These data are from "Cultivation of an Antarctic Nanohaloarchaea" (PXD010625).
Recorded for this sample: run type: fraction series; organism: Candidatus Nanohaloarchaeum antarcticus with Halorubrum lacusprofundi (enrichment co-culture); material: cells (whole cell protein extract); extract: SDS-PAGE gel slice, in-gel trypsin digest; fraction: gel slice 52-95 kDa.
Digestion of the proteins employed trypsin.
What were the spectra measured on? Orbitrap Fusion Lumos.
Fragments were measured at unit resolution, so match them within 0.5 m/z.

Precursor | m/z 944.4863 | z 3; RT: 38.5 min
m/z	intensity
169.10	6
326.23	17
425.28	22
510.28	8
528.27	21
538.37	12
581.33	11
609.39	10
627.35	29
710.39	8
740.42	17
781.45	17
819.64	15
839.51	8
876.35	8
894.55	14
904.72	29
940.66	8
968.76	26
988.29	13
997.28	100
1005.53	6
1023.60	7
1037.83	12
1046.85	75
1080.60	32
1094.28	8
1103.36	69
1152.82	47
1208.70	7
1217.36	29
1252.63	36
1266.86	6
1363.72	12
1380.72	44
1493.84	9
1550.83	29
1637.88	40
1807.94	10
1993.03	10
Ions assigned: y4 at 581.33, y5 at 710.39, y6 at 781.45, y7 at 894.55, y8 at 1023.60, y9 at 1080.60, y11 at 1252.63, y12 at 1380.72, y13 at 1493.84, y14 at 1550.83, y15 at 1637.88, y15^2+ at 819.64, y17 at 1807.94, y17^2+ at 904.72, y19^2+ at 968.76, y20 at 1993.03, y20^2+ at 997.28, y21^2+ at 1046.85, y22^2+ at 1103.36, y23^2+ at 1152.82, y24^2+ at 1217.36, y25^2+ at 1266.86, b5 at 528.27, b6 at 627.35, b7 at 740.42, b8 at 839.51, y8-H2O at 1005.53, y20-H2O^2+ at 988.29, y21-H2O^2+ at 1037.83, y22-H2O^2+ at 1094.28, b5-H2O at 510.28, b6-H2O at 609.39, y16^2+ or b19^2+ at 876.35, y12-NH3 or y27-H2O^2+ at 1363.72
First choice: SDPVEVIVGGAGLSGIQTAGEIAEYRDK (prob. 99%)
PTMs: none | Theoretical neutral mass: 2830.4349 Da | Share of listed intensity explained: 92% | Bonds covered: 19 of 27 | Residues the ladder does not order: S1-P3, G10-A11, G12-L13, T18-A19, Y25-K28